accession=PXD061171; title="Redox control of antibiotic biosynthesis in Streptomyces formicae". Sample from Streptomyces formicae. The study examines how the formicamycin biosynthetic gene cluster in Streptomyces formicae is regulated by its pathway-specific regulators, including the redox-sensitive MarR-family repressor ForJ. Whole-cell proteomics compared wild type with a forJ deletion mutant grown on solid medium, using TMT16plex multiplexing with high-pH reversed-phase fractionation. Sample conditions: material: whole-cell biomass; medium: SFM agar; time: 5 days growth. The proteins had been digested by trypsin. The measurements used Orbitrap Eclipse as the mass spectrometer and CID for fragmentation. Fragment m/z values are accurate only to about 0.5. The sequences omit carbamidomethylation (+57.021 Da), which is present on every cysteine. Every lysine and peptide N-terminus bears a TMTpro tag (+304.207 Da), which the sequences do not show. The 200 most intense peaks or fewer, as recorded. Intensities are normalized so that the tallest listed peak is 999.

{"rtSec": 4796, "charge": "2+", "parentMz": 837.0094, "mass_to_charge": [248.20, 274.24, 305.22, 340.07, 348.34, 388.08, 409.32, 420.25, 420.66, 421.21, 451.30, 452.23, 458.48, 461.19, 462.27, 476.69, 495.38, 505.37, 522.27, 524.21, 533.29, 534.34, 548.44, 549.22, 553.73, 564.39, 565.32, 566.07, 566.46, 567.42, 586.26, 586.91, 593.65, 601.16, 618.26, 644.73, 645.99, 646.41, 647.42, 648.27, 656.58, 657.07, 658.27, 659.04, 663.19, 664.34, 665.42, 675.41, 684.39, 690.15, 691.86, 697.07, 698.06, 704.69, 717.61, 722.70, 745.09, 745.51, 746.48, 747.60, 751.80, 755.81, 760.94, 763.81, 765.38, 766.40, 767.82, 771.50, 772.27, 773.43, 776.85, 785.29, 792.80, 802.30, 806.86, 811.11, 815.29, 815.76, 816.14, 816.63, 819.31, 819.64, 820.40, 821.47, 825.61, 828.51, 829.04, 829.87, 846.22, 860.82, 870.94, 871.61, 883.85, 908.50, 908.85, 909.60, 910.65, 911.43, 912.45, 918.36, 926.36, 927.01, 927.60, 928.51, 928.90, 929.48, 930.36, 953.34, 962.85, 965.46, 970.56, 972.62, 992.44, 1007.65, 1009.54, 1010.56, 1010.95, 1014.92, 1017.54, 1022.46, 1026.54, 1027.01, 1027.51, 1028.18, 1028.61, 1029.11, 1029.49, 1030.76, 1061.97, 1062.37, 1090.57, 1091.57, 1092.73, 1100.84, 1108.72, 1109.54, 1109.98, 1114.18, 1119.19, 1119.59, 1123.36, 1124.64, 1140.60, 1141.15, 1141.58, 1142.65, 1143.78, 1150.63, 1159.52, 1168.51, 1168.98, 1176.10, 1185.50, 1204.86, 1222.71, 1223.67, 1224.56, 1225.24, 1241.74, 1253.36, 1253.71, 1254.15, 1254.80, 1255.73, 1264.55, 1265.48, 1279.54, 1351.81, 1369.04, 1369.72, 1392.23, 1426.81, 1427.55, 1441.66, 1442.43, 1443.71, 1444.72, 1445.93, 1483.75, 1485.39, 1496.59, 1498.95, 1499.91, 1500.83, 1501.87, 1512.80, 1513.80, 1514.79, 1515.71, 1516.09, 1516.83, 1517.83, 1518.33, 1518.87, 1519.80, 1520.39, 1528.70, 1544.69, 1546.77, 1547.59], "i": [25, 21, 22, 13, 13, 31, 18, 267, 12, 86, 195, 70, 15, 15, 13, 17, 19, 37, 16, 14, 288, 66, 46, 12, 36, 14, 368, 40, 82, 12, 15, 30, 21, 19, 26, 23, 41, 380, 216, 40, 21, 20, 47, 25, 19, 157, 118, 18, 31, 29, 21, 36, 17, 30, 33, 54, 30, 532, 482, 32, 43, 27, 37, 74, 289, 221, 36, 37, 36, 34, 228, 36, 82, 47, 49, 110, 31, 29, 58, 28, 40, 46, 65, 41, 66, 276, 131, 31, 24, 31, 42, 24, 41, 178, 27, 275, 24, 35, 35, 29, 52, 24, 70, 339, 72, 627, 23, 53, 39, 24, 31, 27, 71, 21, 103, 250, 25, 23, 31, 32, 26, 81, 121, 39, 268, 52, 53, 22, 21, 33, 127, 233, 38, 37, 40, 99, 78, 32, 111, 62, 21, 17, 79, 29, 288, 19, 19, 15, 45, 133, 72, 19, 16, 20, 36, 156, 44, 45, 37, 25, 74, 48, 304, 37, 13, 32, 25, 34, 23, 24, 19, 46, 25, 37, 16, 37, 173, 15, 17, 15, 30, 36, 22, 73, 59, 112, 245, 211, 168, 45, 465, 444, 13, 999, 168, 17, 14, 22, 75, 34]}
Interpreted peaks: {"451.30": "y(1) +K", "565.32": "y(2) +N", "664.34": "y(3) +V", "765.38": "y(4) +T", "928.51": "y(5) +Y", "1027.51": "y(6) +V", "1140.60": "y(7) +L", "1253.71": "y(8) +L", "420.25": "b(1) +D", "533.29": "b(2) +L", "646.41": "b(3) +L", "745.51": "b(4) +V", "908.50": "b(5) +Y", "1009.54": "b(6) +T", "1108.72": "b(7) +V", "1222.71": "b(8) +N", "1010.56": "y(6)-NH3", "1090.57": "b(7)-H2O", "452.23": "y(1)+i", "534.34": "b(2)+i"}
Peptide: DLLVYTVNK
Confidence in the match: very high
Lower-ranked matches: n/a
Modifications: only the fixed ones
Elemental formula: C65[13C]14H131N13[15N]4O21
Calculated monoisotopic mass: 1672.0057 Da
Bond coverage: 8 of 8
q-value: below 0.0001
Source protein: Amine oxidase (KY5_6313, A0A291QHY4)
Residues: 187-195
Residues the ladder does not order: none